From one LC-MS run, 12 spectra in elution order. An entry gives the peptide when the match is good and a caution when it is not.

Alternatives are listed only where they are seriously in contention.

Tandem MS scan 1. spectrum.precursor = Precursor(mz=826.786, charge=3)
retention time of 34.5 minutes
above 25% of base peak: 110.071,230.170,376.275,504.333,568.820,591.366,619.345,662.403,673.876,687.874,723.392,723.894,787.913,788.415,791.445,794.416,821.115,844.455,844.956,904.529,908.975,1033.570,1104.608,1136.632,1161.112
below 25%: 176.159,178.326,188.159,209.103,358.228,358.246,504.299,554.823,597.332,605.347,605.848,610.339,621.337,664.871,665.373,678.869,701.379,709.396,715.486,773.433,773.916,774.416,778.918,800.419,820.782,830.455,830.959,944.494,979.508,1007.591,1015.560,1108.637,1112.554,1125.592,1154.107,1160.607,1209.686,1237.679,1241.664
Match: [TMT6plex]-QK[TMT6plex]YEETHAELEASQK[TMT6plex]
Match confidence: almost certain
Formula: C100[13C]12H179N24[15N]3O35 | Measured neutral mass: 2477.336 Da
Interpreted peaks:
y1 376.275
y2 504.333
y3 591.366
y4 662.403
y5 791.445
y6 904.529
y7 1033.570
y8 1104.608
y9 1241.664
y9(2+) 621.337
b1 358.228
b2 715.486
b2(2+) 358.246
b4 1007.591
b4(2+) 504.299
b5 1136.632
b5(2+) 568.820
b6 1237.679
b6(2+) 619.345
b7(2+) 687.874
b8(2+) 723.392
b9(2+) 787.913
b10(2+) 844.455
b11(2+) 908.975
b12(2+) 944.494
y5-H2O 773.433
y5-NH3 774.416
y7-H2O 1015.560
b6-H2O(2+) 610.339
b7-H2O(2+) 678.869
a5 1108.637
a6 1209.686
precursor-H2O(3+) 820.782
precursor-NH3(3+) 821.115
int. HA 209.103
Imm-H 110.071
intact tag 230.170
b8(2+) isotope 723.894
b9(2+) isotope 788.415
b10(2+) isotope 844.956

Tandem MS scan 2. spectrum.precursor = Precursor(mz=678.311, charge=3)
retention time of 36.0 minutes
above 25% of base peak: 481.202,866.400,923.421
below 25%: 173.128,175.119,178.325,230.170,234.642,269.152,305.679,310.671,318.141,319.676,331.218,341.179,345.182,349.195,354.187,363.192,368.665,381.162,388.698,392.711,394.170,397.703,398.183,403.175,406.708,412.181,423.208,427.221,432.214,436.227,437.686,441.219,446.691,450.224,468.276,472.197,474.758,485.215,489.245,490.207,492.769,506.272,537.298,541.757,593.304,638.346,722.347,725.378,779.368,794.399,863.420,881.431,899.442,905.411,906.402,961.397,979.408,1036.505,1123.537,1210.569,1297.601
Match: [TMT6plex]-THS[Phospho]TSSSIGSGESPFSR
Match confidence: almost certain
Formula: C78[13C]4H131N23[15N]O34P | Protein's organism: Mus musculus | Measured neutral mass: 2031.911 Da
Interpreted peaks:
y1 175.119
y4 506.272
y5 593.304
y6 722.347
y7 779.368
y8 866.400
y9 923.421
y10 1036.505
y11 1123.537
y12 1210.569
y13 1297.601
b1 331.218
b2 468.276
b2(2+) 234.642
b3(2+) 318.141
b4(2+) 368.665
b5(2+) 412.181
y4-NH3 489.245
y9-H2O 905.411
y9-NH3 906.402
b3-H3PO4 537.298
b3-H3PO4(2+) 269.152
b4-H3PO4 638.346
b4-H3PO4(2+) 319.676
b5-H3PO4 725.378
b5-H3PO4(2+) 363.192
b5-H2O(2+) 403.175
b6-H3PO4(2+) 406.708
b6-H2O(2+) 446.691
b7-H3PO4 899.442
b7-H2O 979.408
b7-H3PO4(2+) 450.224
b7-H2O(2+) 490.207
intact tag 230.170

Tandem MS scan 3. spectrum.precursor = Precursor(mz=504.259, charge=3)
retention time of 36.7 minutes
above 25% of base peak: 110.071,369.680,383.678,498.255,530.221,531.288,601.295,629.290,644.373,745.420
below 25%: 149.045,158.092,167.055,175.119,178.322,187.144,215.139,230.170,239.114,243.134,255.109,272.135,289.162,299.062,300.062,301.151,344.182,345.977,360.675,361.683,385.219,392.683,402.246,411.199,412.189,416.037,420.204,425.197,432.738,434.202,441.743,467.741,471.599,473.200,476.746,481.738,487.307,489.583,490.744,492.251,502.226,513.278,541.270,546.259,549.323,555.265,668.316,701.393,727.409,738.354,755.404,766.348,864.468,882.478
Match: [TMT6plex]-Y[Phospho]GVHTLEINR
Match confidence: almost certain
Formula: C61[13C]4H105N17[15N]O21P | Protein's organism: Mus musculus | Measured neutral mass: 1509.755 Da
Interpreted peaks:
y1 175.119
y2 289.162
y3 402.246
y4 531.288
y5 644.373
y6 745.420
y7 882.478
y7(2+) 441.743
b1 473.200
b2 530.221
b3 629.290
b4 766.348
b4(2+) 383.678
b5(2+) 434.202
b6(2+) 490.744
b7(2+) 555.265
y1-NH3 158.092
y2-NH3 272.135
y3-NH3 385.219
y4-H2O 513.278
y6-H2O 727.409
y7-H2O 864.468
y7-H2O(2+) 432.738
b5-H2O(2+) 425.197
b6-H2O(2+) 481.738
b7-H2O(2+) 546.259
a2 502.226
a3 601.295
a4 738.354
precursor-H3PO4(3+) 471.599
precursor-H2O(3+) 498.255
int. TL-CO 187.144
int. TL 215.139
int. HT 239.114
int. LE 243.134
int. TLE 344.182
Imm-H 110.071
intact tag 230.170

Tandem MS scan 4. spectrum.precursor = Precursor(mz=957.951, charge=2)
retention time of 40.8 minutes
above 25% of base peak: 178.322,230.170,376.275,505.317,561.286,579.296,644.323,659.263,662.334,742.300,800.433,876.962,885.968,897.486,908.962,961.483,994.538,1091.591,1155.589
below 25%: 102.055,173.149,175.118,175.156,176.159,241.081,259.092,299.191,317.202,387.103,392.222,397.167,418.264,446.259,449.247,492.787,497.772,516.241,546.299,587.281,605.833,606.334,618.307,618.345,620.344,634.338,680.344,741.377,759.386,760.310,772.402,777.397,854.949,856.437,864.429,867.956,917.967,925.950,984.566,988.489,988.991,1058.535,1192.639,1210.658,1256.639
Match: [TMT6plex]-S[Phospho]FDTPPPPM[Oxidation]DEK[TMT6plex]
Match confidence: almost certain
Formula: C76[13C]8H130N15[15N]2O29PS | Protein's organism: Mus musculus | Measured neutral mass: 1913.887 Da
Interpreted peaks:
y1 376.275
y2 505.317
y3 620.344
y5 864.429
y6 961.483
y7 1058.535
y8 1155.589
y9 1256.639
b1 397.167
b3 659.263
b4 760.310
y5-CH4SO 800.433
y6-CH4SO 897.486
y7-CH4SO 994.538
y8-CH4SO 1091.591
y9-CH4SO 1192.639
b2-H3PO4 446.259
b3-H3PO4 561.286
b4-H3PO4 662.334
b4-H2O 742.300
b5-H3PO4 759.386
b6-H3PO4 856.437
a2 516.241
precursor-H3PO4(2+) 908.962
precursor-CH4SO(2+) 925.950
Imm-E 102.055
intact tag 230.170

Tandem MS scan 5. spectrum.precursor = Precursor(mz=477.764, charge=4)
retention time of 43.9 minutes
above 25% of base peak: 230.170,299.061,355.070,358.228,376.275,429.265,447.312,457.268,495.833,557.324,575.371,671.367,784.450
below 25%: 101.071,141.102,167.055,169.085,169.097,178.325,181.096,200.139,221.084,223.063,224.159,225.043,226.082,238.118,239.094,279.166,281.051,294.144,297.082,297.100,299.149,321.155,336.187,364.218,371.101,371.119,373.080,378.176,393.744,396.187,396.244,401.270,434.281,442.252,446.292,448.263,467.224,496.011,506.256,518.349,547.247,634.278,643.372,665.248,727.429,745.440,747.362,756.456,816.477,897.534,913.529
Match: [TMT6plex]-GAAQNIIPAS[Phospho]TGAAK[TMT6plex]
Match confidence: more likely than not
Runners-up: [TMT6plex]-GAAQNIIPAST[Phospho]GAAK[TMT6plex] - less likely
Measured neutral mass: 1907.027 Da
Interpreted peaks, taking the likeliest candidate:
y1 376.275
y2 447.312
y2(2+) 224.159
y3 518.349
y4 575.371
y8(2+) 506.256
b2 358.228
b3 429.265
b4 557.324
b5 671.367
b6 784.450
b7 897.534
y6-H3PO4 745.440
y7-H3PO4 816.477
y8-H3PO4 913.529
y8-H3PO4(2+) 457.268
a3 401.270
a5 643.372
a6 756.456
int. PA-CO 141.102
int. PA 169.097
Imm-Q 101.071
intact tag 230.170

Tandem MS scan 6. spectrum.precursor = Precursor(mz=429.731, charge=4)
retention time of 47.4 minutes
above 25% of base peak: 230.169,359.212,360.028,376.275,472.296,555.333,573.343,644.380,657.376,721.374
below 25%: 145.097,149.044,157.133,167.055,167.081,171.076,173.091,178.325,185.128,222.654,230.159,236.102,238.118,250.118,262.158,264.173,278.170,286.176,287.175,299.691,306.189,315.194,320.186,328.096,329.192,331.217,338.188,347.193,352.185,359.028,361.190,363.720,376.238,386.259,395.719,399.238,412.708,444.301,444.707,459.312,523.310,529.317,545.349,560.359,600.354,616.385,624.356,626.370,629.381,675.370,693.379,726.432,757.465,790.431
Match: [TMT6plex]-EITALAPS[Phospho]TM[Oxidation]K[TMT6plex]
Match confidence: highly likely
Formula: C66[13C]8H129N14[15N]2O25PS | Measured neutral mass: 1714.895 Da
Interpreted peaks:
y1 376.275
y2 523.310
y2(2+) 262.158
y3 624.356
y5(2+) 444.707
b1 359.212
b2 472.296
b3 573.343
b4 644.380
b5 757.465
y2-CH4SO 459.312
y2-CH4SO(2+) 230.159
y3-CH4SO 560.359
y4-H3PO4 693.379
y4-H3PO4(2+) 347.193
y5-H3PO4 790.431
y5-H3PO4(2+) 395.719
y5-CH4SO(2+) 412.708
b3-H2O 555.333
b4-H2O 626.370
a1 331.217
a2 444.301
a3 545.349
a4 616.385
int. TA-CO 145.097
int. AL-CO 157.133
int. TA 173.091
int. AL 185.128
int. ITA 286.176
intact tag 230.169

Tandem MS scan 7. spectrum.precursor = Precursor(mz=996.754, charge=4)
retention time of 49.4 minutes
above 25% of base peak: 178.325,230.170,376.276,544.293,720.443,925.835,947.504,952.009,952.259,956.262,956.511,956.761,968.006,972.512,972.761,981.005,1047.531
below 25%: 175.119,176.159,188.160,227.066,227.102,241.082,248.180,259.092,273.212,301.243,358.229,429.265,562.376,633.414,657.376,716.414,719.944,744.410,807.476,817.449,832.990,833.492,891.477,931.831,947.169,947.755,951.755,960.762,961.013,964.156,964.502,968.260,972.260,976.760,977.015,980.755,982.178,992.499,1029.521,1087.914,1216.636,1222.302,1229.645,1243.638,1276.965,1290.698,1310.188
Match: [TMT6plex]-QADLSFSS[Phospho]PVEM[Oxidation]K[TMT6plex]NEK[TMT6plex]SEEEQSSASVK[TMT6plex]
Match confidence: more likely than not
Runners-up: [TMT6plex]-QADLSFS[Phospho]SPVEM[Oxidation]K[TMT6plex]NEK[TMT6plex]SEEEQSSASVK[TMT6plex] - less likely
Protein's organism: Mus musculus | Measured neutral mass: 3982.987 Da
Interpreted peaks, taking the likeliest candidate:
y1 376.276
y3 562.376
y4 633.414
y5 720.443
y6 807.476
y19(3+) 947.169
b1 358.229
b2 429.265
b3 544.293
b4 657.376
b5 744.410
b6 891.477
b8-H3PO4 1047.531
a5 716.414
precursor-H3PO4(4+) 972.260
precursor-CH4SO(4+) 980.755
precursor-NH3(4+) 992.499
intact tag 230.170
y19(3+) isotope 947.504
precursor-CH4SO(4+) isotope 981.005

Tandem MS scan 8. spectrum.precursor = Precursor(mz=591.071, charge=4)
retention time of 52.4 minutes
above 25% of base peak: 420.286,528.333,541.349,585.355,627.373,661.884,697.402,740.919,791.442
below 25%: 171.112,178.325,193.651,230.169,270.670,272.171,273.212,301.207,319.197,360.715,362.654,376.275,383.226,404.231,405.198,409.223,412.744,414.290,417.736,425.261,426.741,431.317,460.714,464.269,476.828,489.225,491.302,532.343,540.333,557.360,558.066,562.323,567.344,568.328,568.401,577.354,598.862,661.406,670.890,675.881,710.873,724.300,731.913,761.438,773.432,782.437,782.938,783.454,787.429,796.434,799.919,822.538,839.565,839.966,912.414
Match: [TMT6plex]-AINGPTSAS[Phospho]GDEIPK[TMT6plex]LPR
Match confidence: highly likely
Runners-up: [TMT6plex]-AINGPTS[Phospho]ASGDEIPK[TMT6plex]LPR - less likely
Formula: C94[13C]8H172N25[15N]2O34P | Protein's organism: Mus musculus | Measured neutral mass: 2360.255 Da
Interpreted peaks, taking the likeliest candidate:
y2 272.171
y5 839.565
y5(2+) 420.286
y6(2+) 476.828
y7(2+) 541.349
y8(2+) 598.862
y9(2+) 627.373
y10(2+) 710.873
b1 301.207
b2 414.290
b3 528.333
b4 585.355
b6 783.454
y5-NH3 822.538
y7-H2O(2+) 532.343
y10-H3PO4(2+) 661.884
y11-H3PO4(2+) 697.402
y12-H3PO4(2+) 740.919
y13-H3PO4(2+) 791.442
y14-H3PO4(2+) 839.966
b4-H2O 567.344
b4-NH3 568.328
a1 273.212
a4 557.360
int. IPK[TMT6plex] 568.401
intact tag 230.169

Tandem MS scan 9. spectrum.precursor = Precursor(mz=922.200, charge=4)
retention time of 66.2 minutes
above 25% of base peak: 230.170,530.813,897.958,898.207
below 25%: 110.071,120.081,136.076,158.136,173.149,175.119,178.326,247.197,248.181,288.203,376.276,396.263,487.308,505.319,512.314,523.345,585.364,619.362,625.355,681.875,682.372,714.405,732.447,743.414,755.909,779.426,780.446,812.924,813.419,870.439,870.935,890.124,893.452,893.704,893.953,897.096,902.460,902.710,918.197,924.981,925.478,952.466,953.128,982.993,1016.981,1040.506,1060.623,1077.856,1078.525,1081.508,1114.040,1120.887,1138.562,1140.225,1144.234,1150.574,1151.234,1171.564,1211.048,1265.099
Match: [TMT6plex]-FK[TMT6plex]GPGDTSNFDDYEEEEIRVS[Phospho]INEK[TMT6plex]
Match confidence: highly likely
Formula: C150[13C]12H249N35[15N]3O57P | Protein's organism: Mus musculus | Measured neutral mass: 3684.771 Da
Interpreted peaks:
y1 376.276
y2 505.319
y3 619.362
y4 732.447
b3(2+) 396.263
b6 1060.623
b6(2+) 530.813
b9(2+) 681.875
b11(2+) 812.924
b12(2+) 870.439
y2-H2O 487.308
y8-H3PO4(2+) 585.364
y10-H3PO4(2+) 714.405
y13-H3PO4(2+) 924.981
y17-NH3(2+) 1211.048
Imm-F 120.081
Imm-Y 136.076
intact tag 230.170
b11(2+) isotope 813.419
b12(2+) isotope 870.935
y13-H3PO4(2+) isotope 925.478

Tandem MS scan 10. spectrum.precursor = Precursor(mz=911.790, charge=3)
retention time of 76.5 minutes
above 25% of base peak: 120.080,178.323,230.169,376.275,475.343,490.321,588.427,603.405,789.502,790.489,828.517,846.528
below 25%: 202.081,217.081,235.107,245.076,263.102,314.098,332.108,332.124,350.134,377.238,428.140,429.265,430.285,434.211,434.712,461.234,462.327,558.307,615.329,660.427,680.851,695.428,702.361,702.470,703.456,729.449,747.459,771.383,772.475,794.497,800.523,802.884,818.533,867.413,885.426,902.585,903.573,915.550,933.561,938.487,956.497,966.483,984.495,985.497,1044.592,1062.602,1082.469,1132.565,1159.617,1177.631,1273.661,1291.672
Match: [TMT6plex]-FIIGSVSEDNS[Phospho]EDEISNLVK[TMT6plex]
Match confidence: almost certain
Formula: C110[13C]8H192N25[15N]2O44P | Protein's organism: Mus musculus | Measured neutral mass: 2732.348 Da
Interpreted peaks:
y1 376.275
y2 475.343
y3 588.427
y4 702.470
y5 789.502
y6 902.585
b1 377.238
b2 490.321
b3 603.405
b4 660.427
b5 747.459
b6 846.528
b7 933.561
b8 1062.602
b9 1177.631
b10 1291.672
y5-NH3 772.475
b5-H2O 729.449
b6-H2O 828.517
b7-H2O 915.550
b8-H2O 1044.592
b9-H2O 1159.617
b10-H2O 1273.661
a2 462.327
a6 818.533
int. SN 202.081
int. SE 217.081
int. ED 245.076
int. SED-H2O 314.098
int. SED 332.108
Imm-F 120.080
intact tag 230.169

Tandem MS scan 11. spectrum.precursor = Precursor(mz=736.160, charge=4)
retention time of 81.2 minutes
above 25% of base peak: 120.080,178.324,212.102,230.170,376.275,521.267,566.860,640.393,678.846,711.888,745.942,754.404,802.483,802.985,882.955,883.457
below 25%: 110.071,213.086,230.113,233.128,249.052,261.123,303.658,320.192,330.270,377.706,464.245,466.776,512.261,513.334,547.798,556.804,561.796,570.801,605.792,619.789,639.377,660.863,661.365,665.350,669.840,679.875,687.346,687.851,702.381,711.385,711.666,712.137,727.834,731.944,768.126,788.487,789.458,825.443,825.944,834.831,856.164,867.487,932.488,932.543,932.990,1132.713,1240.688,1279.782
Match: [TMT6plex]-FK[TMT6plex]LGLDFPNLPYLIDGS[Phospho]HK[TMT6plex]
Match confidence: almost certain
Formula: C128[13C]12H217N27[15N]3O36P | Measured neutral mass: 2940.611 Da
Interpreted peaks:
y1 376.275
y2 513.334
y9(2+) 669.840
b6 1132.713
b6(2+) 566.860
b7 1279.782
b7(2+) 640.393
b9(2+) 745.942
b10(2+) 802.483
b12(2+) 932.543
y4-H3PO4 639.377
y4-H3PO4(2+) 320.192
y5-H3PO4 754.404
y5-H3PO4(2+) 377.706
y6-H3PO4 867.487
y9-H3PO4 1240.688
precursor-H3PO4(4+) 711.666
Imm-H 110.071
Imm-F 120.080
intact tag 230.170
b10(2+) isotope 802.985

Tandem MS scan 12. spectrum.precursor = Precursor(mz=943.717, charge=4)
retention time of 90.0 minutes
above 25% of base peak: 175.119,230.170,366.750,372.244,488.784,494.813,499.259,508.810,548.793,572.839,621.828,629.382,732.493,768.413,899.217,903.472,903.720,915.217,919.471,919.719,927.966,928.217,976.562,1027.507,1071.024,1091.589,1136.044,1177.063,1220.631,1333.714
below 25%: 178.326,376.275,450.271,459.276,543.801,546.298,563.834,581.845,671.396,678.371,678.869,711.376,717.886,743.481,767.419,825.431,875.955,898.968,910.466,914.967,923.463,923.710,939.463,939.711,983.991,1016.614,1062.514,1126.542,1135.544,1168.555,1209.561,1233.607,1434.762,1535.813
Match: [TMT6plex]-K[TMT6plex]SS[Phospho]SSVQLM[Oxidation]ESSESTNTTIEDEDTK[TMT6plex]VR
Match confidence: about even
Runners-up: [TMT6plex]-K[TMT6plex]S[Phospho]SSSVQLM[Oxidation]ESSESTNTTIEDEDTK[TMT6plex]VR - less likely
Protein's organism: Mus musculus | Measured neutral mass: 3770.839 Da
Interpreted peaks, taking the likeliest candidate:
y1 175.119
y4 732.493
y4(2+) 366.750
y6 976.562
y6(2+) 488.784
y7 1091.589
y7(2+) 546.298
y8 1220.631
y9 1333.714
y10 1434.762
y10(2+) 717.886
y11 1535.813
y11(2+) 768.413
y12(2+) 825.431
y13(2+) 875.955
y14(2+) 919.471
y15(2+) 983.991
y16(2+) 1027.507
y17(2+) 1071.024
y18(2+) 1135.544
b7(2+) 621.828
b8(2+) 678.371
y17-NH3(2+) 1062.514
y18-H2O(2+) 1126.542
b3-H3PO4 743.481
b3-H3PO4(2+) 372.244
b5-H3PO4(2+) 459.276
b5-H2O(2+) 499.259
b6-H3PO4 1016.614
b6-H3PO4(2+) 508.810
b6-H2O(2+) 548.793
b7-H3PO4(2+) 572.839
b8-H3PO4(2+) 629.382
b10-H3PO4(2+) 767.419
precursor-NH3(4+) 939.463
intact tag 230.170
b8(2+) isotope 678.869
precursor-NH3(4+) isotope 939.711
y18(2+) isotope 1136.044

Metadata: Derived from Mus musculus. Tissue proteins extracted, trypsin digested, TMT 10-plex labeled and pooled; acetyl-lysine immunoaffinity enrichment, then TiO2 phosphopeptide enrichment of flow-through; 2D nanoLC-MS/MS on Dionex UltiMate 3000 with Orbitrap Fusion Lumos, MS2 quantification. Experimental condition: strain: C57BL/6J; material: quadriceps muscle; extract: TiO2 phosphopeptide enrichment (acetyl-lysine flow-through); sex: female; mixed groups: young, aged, aged + Corylin, pooled reference. The peptides result from digestion with trypsin. Instrument: Orbitrap Fusion Lumos.